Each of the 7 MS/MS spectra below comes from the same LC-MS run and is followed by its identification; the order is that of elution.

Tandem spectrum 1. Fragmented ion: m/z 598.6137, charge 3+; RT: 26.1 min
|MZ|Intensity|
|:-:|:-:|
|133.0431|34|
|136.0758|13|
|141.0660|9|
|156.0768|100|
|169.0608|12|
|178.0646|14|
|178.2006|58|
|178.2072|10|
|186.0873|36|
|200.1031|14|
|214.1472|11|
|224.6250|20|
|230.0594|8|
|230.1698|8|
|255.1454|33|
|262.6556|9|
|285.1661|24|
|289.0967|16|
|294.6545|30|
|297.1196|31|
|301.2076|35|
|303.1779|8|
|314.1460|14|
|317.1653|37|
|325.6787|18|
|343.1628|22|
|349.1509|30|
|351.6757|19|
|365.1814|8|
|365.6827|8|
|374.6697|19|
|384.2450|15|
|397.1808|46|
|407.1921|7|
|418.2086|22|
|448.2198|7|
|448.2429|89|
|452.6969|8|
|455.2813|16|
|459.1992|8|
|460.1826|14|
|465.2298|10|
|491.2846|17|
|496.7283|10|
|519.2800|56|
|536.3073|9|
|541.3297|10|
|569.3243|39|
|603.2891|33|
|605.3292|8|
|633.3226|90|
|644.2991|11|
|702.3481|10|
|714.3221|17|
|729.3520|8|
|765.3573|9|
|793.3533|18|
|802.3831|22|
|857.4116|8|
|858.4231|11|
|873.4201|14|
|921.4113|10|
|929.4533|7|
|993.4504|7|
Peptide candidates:
  [+229.1629]-AM[+15.9949]ANC[+57.0215]QAAQGQYVH	very strong
Assigned peaks:
  156.0768 y(1)
  633.3226 b(4)
  448.2429 b(2)
  519.2800 b(3)
  569.3243 b(4)-CH4SO
  186.0873 internal AN
  301.2076 b(1)
  133.0431 C(cam) immonium
  603.2891 y(5)
  255.1454 y(2)
  349.1509 internal GQY
  802.3831 y(7)
  418.2086 y(3)
  793.3533 b(5)
  714.3221 y(6)-NH3
  491.2846 a(3)
  289.0967 internal C[+57.0215]Q
  455.2813 b(3)-CH4SO
  384.2450 b(2)-CH4SO
  200.1031 internal QA
  873.4201 y(8)
  314.1460 internal QGQ
  136.0758 Y immonium
  921.4113 b(6)
  765.3573 a(5)
  857.4116 b(6)-CH4SO
  230.1698 cleaved tag
  729.3520 b(5)-CH4SO
  605.3292 a(4)
  448.2198 internal GQYV

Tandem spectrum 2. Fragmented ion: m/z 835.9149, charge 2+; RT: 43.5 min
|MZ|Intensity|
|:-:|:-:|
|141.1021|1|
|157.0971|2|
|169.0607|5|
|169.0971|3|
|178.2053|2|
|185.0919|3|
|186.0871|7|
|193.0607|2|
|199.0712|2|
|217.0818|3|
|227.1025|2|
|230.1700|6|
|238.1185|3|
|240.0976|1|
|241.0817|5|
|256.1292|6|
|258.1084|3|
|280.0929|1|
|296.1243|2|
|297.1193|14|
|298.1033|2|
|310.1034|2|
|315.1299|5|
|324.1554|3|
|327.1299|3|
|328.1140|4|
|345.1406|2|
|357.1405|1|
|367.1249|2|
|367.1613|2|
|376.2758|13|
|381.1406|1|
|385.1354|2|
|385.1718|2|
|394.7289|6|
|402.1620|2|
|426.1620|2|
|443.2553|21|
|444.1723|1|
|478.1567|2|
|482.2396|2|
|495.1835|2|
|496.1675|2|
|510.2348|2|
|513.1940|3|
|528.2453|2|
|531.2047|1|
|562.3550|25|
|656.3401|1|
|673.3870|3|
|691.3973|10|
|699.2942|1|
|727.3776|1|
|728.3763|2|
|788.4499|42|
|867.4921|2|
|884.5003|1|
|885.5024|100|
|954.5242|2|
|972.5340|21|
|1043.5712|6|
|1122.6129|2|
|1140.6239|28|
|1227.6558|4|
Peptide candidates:
  EGQESPASPPEWK[+229.1629]	very strong
Assigned peaks:
  885.5024 y(5)
  788.4499 y(4)
  1140.6239 y(8)
  562.3550 y(2)
  972.5340 y(6)
  297.1193 b(3)-H2O
  376.2758 y(1)
  691.3973 y(3)
  186.0871 internal GQ
  256.1292 internal SPA
  230.1700 cleaved tag
  1043.5712 y(7)
  315.1299 b(3)
  169.0607 b(2)-H2O
  1227.6558 y(9)
  258.1084 internal QE
  169.0971 internal PA
  217.0818 internal ES
  324.1554 internal PPE
  238.1185 internal SPA-H2O
  513.1940 b(5)-H2O
  185.0919 internal SP
  327.1299 internal QES-H2O
  673.3870 y(3)-H2O
  157.0971 internal SP-CO
  199.0712 internal ES-H2O
  510.2348 internal PPEW
  345.1406 internal QES
  954.5242 y(6)-H2O
  402.1620 internal GQES
  227.1025 internal PE
  426.1620 b(4)-H2O
  867.4921 y(5)-H2O
  1122.6129 y(8)-H2O
  385.1718 internal ESPA
  298.1033 b(3)-NH3
  444.1723 b(4)
  699.2942 b(7)
  531.2047 b(5)
  141.1021 internal PA-CO
  240.0976 internal QE-H2O

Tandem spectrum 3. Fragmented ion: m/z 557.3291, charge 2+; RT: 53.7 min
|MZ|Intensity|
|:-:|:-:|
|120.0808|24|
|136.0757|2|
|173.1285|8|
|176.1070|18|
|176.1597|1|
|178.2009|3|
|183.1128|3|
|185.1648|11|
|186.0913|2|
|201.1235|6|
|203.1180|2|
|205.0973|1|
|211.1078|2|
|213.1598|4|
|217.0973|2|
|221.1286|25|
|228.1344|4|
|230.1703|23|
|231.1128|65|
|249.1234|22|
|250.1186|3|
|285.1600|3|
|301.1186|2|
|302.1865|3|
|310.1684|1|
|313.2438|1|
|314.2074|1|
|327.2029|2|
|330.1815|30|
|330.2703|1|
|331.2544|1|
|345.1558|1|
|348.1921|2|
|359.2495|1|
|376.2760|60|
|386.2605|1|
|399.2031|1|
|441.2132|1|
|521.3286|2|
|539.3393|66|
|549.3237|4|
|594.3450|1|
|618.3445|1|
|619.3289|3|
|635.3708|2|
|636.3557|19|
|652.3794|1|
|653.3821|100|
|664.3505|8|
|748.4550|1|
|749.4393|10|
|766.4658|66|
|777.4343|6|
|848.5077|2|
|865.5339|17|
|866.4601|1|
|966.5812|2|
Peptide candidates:
  FTVLNYK[+229.1629]	very strong
Assigned peaks:
  653.3821 y(3)
  766.4658 y(4)
  539.3393 y(2)
  231.1128 b(2)-H2O
  376.2760 y(1)
  330.1815 b(3)-H2O
  221.1286 a(2)
  120.0808 F immonium
  230.1703 cleaved tag
  249.1234 b(2)
  636.3557 y(3)-NH3
  865.5339 y(5)
  185.1648 internal VL-CO
  749.4393 y(4)-NH3
  173.1285 internal TV-CO
  201.1235 internal TV
  228.1344 internal LN
  213.1598 internal VL
  183.1128 internal TV-H2O
  848.5077 y(5)-NH3
  966.5812 y(6)
  348.1921 b(3)
  521.3286 y(2)-H2O
  136.0757 Y immonium
  635.3708 y(3)-H2O
  327.2029 internal VLN
  359.2495 y(1)-NH3
  748.4550 y(4)-H2O
  314.2074 internal TVL

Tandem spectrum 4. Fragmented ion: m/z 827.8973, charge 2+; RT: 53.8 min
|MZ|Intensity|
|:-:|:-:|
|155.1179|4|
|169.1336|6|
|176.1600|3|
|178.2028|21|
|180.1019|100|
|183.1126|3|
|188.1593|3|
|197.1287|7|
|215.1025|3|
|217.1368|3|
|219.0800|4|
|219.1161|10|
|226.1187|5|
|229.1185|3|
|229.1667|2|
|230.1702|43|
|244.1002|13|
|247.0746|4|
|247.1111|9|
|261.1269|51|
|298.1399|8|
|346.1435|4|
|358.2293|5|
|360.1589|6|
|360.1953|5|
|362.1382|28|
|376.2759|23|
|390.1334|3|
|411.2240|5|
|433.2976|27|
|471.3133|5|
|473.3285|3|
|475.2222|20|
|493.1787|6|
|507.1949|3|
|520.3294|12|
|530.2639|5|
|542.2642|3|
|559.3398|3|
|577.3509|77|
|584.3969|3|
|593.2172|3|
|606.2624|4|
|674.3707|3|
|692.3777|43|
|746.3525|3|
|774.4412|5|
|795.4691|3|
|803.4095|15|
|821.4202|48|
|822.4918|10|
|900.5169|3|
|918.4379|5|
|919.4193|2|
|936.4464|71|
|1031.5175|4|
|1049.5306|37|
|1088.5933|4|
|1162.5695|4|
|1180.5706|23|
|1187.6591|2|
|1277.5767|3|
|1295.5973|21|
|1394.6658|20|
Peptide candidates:
  IM[+15.9949]VDMLDEDGSGK[+229.1629]	very strong
Assigned peaks:
  577.3509 y(4)
  936.4464 y(7)
  261.1269 b(2)
  821.4202 y(6)
  692.3777 y(5)
  230.1702 cleaved tag
  1049.5306 y(8)
  362.1382 internal M[+15.9949]VD
  433.2976 y(2)
  1180.5706 y(9)
  376.2759 y(1)
  1295.5973 y(10)
  1394.6658 y(11)
  475.2222 b(4)
  803.4095 y(6)-H2O
  520.3294 y(3)
  219.1161 internal M[+15.9949]V-CO
  247.1111 internal M[+15.9949]V
  197.1287 b(2)-CH4SO
  493.1787 internal M[+15.9949]VDM
  360.1589 internal DML
  918.4379 y(7)-H2O
  360.1953 b(3)
  411.2240 b(4)-CH4SO
  1031.5175 y(8)-H2O
  247.0746 internal DM
  346.1435 internal VDM
  219.0800 internal DM-CO
  1162.5695 y(9)-H2O
  606.2624 b(5)
  215.1025 internal VD
  674.3707 y(5)-H2O
  1277.5767 y(10)-H2O
  542.2642 b(5)-CH4SO
  559.3398 y(4)-H2O
  229.1185 internal LD
  919.4193 y(7)-NH3

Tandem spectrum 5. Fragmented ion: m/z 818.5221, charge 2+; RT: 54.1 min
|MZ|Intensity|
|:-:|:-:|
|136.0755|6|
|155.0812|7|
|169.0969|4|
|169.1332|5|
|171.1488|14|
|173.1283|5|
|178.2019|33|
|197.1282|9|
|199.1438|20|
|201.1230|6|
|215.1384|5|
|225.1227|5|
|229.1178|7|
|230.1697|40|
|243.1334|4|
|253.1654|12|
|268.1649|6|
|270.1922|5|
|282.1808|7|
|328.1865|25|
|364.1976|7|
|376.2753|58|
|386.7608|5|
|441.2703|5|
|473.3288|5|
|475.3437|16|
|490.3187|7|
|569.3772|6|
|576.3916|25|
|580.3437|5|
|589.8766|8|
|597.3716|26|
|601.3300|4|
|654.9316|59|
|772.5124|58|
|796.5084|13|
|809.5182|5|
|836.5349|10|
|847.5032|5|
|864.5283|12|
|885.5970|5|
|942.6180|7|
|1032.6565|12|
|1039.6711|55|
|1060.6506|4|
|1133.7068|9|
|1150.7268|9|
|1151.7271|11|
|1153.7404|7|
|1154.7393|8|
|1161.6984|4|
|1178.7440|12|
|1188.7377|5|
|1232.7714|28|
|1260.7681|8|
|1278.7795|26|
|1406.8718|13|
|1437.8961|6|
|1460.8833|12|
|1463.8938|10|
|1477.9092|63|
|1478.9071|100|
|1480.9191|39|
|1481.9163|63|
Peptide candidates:
  VVEIRPGLPVTVK[+229.1629]	very strong
Assigned peaks:
  654.9316 y(10)²⁺
  376.2753 y(1)
  772.5124 y(5)
  1039.6711 y(8)
  230.1697 cleaved tag
  1232.7714 a(12)
  597.3716 b(5)
  328.1865 b(3)
  576.3916 y(3)
  199.1438 b(2)
  475.3437 y(2)
  171.1488 a(2)
  1178.7440 y(9)-NH3
  864.5283 b(8)
  1032.6565 a(10)
  836.5349 a(8)
  197.1282 internal PV
  1133.7068 a(11)
  589.8766 y(9)-NH3²⁺
  1260.7681 b(12)
  942.6180 y(7)
  155.0812 internal PG
  229.1178 internal VE
  201.1230 internal VT
  268.1649 internal PGL
  1437.8961 y(11)
  569.3772 a(5)
  215.1384 internal EI-CO
  885.5970 y(6)
  441.2703 b(4)
  225.1227 internal EI-H2O
  173.1283 internal VT-CO
  809.5182 precursor-H2O²⁺
  847.5032 b(8)-NH3
  270.1922 internal IR
  169.1332 internal PV-CO
  580.3437 b(5)-NH3
  243.1334 internal EI
  1060.6506 b(10)
  1161.6984 b(11)

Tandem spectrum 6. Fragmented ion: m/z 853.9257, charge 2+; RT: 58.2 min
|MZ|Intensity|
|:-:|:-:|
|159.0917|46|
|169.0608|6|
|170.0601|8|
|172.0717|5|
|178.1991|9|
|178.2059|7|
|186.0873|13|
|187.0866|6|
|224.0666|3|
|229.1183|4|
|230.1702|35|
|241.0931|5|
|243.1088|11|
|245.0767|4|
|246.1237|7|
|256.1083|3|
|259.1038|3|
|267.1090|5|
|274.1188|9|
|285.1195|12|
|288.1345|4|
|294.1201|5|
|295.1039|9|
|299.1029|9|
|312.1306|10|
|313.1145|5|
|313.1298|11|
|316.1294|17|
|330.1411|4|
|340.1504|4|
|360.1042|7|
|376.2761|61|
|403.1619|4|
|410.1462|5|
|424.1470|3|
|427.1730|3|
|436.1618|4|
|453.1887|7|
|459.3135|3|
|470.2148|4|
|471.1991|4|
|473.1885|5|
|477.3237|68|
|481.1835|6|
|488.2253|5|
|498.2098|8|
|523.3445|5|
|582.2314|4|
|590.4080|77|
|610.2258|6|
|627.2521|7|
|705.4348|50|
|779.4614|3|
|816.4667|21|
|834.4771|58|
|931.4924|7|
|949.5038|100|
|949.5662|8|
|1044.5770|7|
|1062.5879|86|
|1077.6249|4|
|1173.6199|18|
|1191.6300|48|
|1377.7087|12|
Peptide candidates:
  ANGSWELDEDLTK[+229.1629]	very strong
Assigned peaks:
  949.5038 y(6)
  1062.5879 y(7)
  590.4080 y(3)
  477.3237 y(2)
  376.2761 y(1)
  834.4771 y(5)
  705.4348 y(4)
  1191.6300 y(8)
  159.0917 W immonium
  230.1702 cleaved tag
  816.4667 y(5)-H2O
  1173.6199 y(8)-H2O
  316.1294 internal WE
  186.0873 b(2)
  1377.7087 y(9)
  243.1088 b(3)
  312.1306 b(4)-H2O
  274.1188 internal SW
  498.2098 b(5)-H2O
  627.2521 b(6)-H2O
  931.4924 y(6)-H2O
  246.1237 internal SW-CO
  1044.5770 y(7)-H2O
  360.1042 internal DED
  169.0608 b(2)-NH3
  313.1145 b(4)-NH3
  473.1885 internal LDED
  241.0931 internal NGS-H2O
  172.0717 internal NG
  288.1345 internal WE-CO
  330.1411 b(4)
  403.1619 internal SWE
  229.1183 internal LD
  245.0767 internal DE
  459.3135 y(2)-H2O
  256.1083 internal SW-H2O
  259.1038 internal NGS

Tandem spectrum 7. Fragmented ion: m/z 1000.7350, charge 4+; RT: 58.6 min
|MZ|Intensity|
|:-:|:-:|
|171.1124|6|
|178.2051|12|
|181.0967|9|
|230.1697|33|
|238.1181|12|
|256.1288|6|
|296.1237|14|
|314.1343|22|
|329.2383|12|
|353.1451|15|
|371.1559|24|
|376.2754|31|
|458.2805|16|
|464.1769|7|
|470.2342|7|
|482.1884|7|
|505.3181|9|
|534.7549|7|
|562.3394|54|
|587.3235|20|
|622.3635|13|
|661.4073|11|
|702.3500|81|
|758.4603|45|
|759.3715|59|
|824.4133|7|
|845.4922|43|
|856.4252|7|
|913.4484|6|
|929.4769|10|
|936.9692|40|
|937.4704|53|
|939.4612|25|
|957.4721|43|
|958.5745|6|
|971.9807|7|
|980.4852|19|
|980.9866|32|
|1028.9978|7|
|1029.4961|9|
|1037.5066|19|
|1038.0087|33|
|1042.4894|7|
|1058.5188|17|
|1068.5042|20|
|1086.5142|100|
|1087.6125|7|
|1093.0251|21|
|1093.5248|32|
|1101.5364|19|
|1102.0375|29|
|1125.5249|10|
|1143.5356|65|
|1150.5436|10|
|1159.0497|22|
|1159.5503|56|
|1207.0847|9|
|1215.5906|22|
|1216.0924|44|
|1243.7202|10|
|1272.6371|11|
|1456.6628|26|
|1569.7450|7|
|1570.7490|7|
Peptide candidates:
  [+229.1629]-VEEDGPTEGPTDILDQNSPQC[+57.0215]EDREISPVGEK[+229.1629] at M+1	very strong
Assigned peaks:
  1086.5142 b(8)
  702.3500 b(4)
  1143.5356 b(9)
  759.3715 b(5)
  1159.5503 y(18)²⁺ isotope
  562.3394 y(3)
  937.4704 y(14)²⁺ isotope
  758.4603 y(5)
  1216.0924 y(19)²⁺ isotope
  845.4922 y(6)
  957.4721 b(7)
  936.9692 y(14)²⁺
  230.1697 cleaved tag
  1038.0087 y(16)²⁺ isotope
  1093.5248 y(17)-NH3²⁺ isotope
  980.9866 y(15)²⁺ isotope
  376.2754 y(1)
  1102.0375 y(17)²⁺ isotope
  1456.6628 b(12)
  939.4612 b(7)-H2O
  371.1559 internal DGPT
  1159.0497 y(18)²⁺
  1215.5906 y(19)²⁺
  314.1343 internal PTD
  1093.0251 y(17)-NH3²⁺
  1068.5042 b(8)-H2O
  587.3235 b(3)
  1101.5364 y(17)²⁺
  1037.5066 y(16)²⁺
  980.4852 y(15)²⁺
  1058.5188 a(8)
  458.2805 b(2)
  296.1237 internal PTD-H2O
  622.3635 y(9)²⁺
  329.2383 b(1)
  238.1181 internal GPT-H2O
  661.4073 y(4)
  929.4769 a(7)
  1243.7202 y(9)
  1125.5249 b(9)-H2O
  1150.5436 y(18)-NH3²⁺
  1207.0847 y(19)-NH3²⁺
  1029.4961 y(16)-NH3²⁺ isotope
  505.3181 y(2)
  856.4252 b(6)
  1087.6125 y(8)
  824.4133 y(12)²⁺
  1570.7490 b(13) isotope
  1569.7450 b(13)
  971.9807 y(15)-NH3²⁺
  1028.9978 y(16)-NH3²⁺
  958.5745 y(7)
  256.1288 internal GPT

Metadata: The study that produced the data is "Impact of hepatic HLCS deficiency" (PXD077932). Derived from Mus musculus. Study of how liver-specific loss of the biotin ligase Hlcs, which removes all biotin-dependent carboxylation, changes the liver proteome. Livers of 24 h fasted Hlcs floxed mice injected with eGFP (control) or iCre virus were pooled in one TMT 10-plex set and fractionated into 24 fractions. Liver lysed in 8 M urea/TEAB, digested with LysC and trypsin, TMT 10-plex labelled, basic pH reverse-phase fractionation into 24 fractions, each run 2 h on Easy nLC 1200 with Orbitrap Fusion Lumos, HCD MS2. Enzymatic digestion was performed using trypsin. Instrument: Orbitrap Fusion Lumos; fragmentation: HCD.